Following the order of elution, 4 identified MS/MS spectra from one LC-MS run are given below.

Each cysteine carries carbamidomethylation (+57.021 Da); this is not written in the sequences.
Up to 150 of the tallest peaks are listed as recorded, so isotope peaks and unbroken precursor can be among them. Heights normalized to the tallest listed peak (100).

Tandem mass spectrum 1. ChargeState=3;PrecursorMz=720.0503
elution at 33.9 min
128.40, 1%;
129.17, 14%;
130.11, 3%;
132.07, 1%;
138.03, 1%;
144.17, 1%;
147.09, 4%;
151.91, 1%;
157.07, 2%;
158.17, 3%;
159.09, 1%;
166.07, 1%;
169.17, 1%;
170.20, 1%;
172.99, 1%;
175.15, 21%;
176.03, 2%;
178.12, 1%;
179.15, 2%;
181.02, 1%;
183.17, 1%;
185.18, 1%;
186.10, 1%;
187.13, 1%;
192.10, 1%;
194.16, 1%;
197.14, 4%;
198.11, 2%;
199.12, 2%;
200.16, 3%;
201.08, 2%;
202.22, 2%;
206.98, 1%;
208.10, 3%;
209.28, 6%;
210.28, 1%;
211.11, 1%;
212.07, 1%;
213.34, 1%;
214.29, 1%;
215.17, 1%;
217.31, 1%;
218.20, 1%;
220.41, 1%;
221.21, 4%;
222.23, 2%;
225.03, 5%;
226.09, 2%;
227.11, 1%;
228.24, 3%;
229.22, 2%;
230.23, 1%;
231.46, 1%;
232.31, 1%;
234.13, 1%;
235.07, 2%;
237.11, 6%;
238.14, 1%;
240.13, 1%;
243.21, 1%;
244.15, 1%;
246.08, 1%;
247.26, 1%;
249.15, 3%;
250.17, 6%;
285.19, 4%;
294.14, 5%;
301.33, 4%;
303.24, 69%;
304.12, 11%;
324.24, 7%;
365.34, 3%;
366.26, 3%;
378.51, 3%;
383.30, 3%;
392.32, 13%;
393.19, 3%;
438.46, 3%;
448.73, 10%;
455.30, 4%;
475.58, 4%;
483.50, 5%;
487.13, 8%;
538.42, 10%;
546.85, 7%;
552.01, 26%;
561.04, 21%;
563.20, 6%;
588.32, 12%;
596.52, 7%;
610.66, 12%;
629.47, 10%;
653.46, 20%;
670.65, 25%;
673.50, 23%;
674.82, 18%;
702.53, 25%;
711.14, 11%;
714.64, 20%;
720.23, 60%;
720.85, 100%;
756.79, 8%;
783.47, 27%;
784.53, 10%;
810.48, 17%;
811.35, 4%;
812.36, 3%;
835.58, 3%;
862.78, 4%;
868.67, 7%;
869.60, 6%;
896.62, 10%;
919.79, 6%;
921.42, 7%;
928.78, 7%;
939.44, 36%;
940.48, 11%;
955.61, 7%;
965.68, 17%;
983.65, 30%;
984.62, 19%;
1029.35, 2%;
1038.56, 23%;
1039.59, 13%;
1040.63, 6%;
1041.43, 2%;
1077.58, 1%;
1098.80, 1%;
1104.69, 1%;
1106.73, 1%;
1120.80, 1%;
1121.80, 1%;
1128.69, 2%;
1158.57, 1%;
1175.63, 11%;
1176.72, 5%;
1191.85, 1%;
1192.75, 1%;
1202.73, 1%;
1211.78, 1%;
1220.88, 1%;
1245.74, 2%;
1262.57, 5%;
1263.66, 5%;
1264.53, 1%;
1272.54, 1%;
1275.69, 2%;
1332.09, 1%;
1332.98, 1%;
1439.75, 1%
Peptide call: QRGITINISHVEYQTDKR 98%
Assignments:
y2	303.24
y7	939.44
b9 or b17-H2O++	983.65
b7	783.47
b10-H2O++	552.01
y8	1038.56
b10++	561.04
y1	175.15
b12++	674.82
y6	810.48
y8 M+1	1039.59
b7++	392.32
y9++	588.32
b11++	610.66
y7 M+1	940.48
y9	1175.63
b8	896.62
b7 M+1	784.53
b8++	448.73
b5-H2O	538.42
b13++	756.79
y7-H2O	921.42
y10	1262.57
y10 M+1	1263.66
y9 M+1	1176.72
y6 M+1	811.35
b4	455.30
b4++	228.24
y1-NH3	158.17
b10	1120.80
b11-NH3	1202.73
b10 M+1	1121.80

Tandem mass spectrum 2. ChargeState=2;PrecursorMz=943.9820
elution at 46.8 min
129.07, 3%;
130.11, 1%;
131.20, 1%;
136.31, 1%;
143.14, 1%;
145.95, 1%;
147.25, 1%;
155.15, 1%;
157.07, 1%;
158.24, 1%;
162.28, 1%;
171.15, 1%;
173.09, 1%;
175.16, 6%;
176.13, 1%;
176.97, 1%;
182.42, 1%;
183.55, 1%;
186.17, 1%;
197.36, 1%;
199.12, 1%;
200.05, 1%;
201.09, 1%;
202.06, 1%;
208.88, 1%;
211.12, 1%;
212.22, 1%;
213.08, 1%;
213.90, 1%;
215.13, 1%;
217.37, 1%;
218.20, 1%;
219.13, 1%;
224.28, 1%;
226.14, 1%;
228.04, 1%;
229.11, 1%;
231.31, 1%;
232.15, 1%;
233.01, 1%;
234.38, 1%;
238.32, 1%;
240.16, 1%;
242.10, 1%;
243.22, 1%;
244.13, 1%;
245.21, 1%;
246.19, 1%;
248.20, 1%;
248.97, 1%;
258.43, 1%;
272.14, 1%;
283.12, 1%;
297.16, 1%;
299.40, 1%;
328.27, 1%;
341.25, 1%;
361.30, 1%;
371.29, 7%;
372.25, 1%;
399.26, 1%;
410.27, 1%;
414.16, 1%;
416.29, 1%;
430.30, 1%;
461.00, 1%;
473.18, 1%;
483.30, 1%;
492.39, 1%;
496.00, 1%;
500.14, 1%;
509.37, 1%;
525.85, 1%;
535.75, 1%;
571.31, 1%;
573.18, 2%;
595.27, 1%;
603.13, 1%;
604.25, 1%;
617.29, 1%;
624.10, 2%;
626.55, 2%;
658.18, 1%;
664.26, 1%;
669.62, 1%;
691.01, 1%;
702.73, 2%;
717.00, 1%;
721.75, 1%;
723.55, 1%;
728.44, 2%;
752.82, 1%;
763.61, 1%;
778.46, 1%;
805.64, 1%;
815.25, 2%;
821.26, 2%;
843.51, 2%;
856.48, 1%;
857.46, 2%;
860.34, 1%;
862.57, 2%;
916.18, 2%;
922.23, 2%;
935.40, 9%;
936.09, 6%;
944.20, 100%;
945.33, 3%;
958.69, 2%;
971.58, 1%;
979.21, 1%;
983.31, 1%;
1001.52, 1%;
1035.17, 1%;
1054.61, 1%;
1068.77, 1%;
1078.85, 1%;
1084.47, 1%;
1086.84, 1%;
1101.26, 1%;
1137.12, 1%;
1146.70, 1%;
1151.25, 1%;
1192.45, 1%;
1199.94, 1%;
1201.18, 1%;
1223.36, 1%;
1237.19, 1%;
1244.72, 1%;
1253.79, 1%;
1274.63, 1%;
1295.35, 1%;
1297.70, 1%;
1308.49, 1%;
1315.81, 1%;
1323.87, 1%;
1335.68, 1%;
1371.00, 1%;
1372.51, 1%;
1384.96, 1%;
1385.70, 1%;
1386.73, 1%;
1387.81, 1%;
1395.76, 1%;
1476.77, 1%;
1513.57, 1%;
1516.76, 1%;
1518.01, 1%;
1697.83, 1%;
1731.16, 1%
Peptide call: RVDELQTELTEAQQAR 99%
Assignments:
precursor-H2O++	935.40
b3	371.29
y1	175.16
a1	129.07
y5	573.18
b4	500.14
b5-H2O	595.27
y2-NH3	229.11
b9	1084.47
b8	971.58
y10	1146.70
b3 M+1	372.25
b4-NH3	483.30
y12	1387.81
y2	246.19
b11-NH3	1297.70
b12	1385.70
y11	1274.63
b13	1513.57
y1-H2O	157.07
b2-H2O	238.32
y13	1516.76

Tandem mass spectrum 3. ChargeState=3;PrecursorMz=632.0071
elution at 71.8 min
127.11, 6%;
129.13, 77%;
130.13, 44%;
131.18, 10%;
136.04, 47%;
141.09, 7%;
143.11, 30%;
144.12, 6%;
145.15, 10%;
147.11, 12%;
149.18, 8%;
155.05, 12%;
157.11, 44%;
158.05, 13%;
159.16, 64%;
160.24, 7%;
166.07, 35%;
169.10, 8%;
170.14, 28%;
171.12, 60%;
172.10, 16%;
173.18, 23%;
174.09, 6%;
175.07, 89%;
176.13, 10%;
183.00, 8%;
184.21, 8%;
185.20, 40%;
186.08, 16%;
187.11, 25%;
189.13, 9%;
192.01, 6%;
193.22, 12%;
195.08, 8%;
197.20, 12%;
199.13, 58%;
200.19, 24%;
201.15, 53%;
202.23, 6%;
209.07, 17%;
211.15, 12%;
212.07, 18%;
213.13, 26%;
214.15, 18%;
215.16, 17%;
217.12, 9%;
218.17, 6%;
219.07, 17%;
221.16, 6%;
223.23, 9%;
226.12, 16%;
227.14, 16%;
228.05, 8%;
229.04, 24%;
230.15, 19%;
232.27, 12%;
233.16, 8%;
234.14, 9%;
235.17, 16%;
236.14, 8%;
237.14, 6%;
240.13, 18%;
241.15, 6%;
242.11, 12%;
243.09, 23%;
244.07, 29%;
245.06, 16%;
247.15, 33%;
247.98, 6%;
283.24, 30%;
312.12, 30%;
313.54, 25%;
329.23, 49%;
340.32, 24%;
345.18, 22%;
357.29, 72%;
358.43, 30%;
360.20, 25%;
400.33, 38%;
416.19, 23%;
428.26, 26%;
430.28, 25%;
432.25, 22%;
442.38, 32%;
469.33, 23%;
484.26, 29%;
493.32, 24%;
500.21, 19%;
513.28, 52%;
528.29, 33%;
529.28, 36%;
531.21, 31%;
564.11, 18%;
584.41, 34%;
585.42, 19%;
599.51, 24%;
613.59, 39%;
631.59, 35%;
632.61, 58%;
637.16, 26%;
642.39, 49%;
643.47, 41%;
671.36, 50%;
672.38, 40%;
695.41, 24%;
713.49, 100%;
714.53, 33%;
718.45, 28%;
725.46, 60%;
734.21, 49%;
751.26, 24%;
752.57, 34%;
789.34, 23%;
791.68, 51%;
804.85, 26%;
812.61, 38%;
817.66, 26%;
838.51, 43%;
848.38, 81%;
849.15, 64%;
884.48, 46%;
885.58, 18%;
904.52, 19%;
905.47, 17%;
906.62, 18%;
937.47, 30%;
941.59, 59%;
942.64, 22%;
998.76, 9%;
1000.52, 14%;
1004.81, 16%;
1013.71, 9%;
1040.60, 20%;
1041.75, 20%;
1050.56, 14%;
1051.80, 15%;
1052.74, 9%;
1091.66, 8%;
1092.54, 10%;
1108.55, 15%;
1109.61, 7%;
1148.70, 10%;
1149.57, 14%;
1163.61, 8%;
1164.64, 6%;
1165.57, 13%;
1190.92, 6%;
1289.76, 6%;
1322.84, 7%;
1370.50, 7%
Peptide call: KGAEAANAVAATLELHASLG 98%
Assignments:
b8	713.49
b3++	129.13
b8++	357.29
y2-H2O	171.12
b7	642.39
b9	812.61
b6 or b12++	528.29
b8 M+1	714.53
b10++	442.38
y5	484.26
b8-H2O	695.41
b5++ or a3	229.04
b3-NH3	240.13
y2	189.13
b2-NH3	169.10
y12-H2O	1163.61
y12-H2O M+1	1164.64

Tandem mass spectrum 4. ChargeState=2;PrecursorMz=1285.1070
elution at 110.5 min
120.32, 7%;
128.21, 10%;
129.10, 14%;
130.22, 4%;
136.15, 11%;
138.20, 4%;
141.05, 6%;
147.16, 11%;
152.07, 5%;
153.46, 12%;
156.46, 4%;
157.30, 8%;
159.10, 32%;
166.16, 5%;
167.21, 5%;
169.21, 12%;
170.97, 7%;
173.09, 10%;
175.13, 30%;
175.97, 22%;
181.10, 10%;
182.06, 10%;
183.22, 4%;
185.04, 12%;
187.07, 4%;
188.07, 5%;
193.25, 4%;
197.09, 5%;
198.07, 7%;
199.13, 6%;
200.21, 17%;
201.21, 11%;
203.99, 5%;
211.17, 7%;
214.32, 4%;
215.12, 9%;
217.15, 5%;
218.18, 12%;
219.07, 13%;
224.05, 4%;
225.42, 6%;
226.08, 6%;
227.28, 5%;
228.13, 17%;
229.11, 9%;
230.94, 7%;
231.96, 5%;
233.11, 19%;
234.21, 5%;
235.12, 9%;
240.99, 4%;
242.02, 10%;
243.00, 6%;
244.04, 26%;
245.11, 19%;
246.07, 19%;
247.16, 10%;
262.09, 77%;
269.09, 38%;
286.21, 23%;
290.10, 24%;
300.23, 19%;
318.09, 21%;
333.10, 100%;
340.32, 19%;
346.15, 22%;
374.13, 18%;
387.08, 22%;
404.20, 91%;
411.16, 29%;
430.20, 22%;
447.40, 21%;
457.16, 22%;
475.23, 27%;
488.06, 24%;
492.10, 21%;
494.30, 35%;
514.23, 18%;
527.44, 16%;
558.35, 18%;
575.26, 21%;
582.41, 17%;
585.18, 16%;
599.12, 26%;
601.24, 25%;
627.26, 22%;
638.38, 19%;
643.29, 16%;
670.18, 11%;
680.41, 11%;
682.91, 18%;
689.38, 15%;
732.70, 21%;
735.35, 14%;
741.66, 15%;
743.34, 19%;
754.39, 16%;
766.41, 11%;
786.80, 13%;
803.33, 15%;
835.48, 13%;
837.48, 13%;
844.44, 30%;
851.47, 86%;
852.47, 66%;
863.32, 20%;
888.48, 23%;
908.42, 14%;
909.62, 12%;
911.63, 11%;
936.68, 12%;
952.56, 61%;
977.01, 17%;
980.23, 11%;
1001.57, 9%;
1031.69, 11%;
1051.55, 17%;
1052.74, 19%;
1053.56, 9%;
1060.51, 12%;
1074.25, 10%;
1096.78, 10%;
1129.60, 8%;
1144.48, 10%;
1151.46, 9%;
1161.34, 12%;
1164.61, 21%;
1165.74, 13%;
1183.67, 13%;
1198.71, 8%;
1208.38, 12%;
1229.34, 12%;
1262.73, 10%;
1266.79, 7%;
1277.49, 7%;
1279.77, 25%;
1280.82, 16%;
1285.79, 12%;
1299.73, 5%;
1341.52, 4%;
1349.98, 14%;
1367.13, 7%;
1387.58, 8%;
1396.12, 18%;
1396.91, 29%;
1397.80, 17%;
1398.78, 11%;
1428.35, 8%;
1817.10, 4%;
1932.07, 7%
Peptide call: NM[+15.9949]AAAYDAGFFDDLVTPFLGVYR 99%
Assignments:
b3	333.10
b4	404.20
y7	851.47
b2	262.09
y8	952.56
y4	494.30
y1	175.13
b5	475.23
b2-H2O	244.04
y11	1279.77
b4-NH3	387.08
b5-H2O	457.16
y10	1164.61
b9-H2O	863.32
b6	638.38
y9	1051.55
y6	754.39
y11 M+1	1280.82
b7-H2O	735.35
y10 M+1	1165.74
imm. Y	136.15
y11-NH3	1262.73
b13-H2O	1387.58
y17	1932.07
y16	1817.10

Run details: Species sampled: Mycolicibacterium smegmatis. Proteins were subjected to digestion with trypsin. Run on Orbitrap Fusion. The fragment scans are low resolution (about ±0.5 m/z).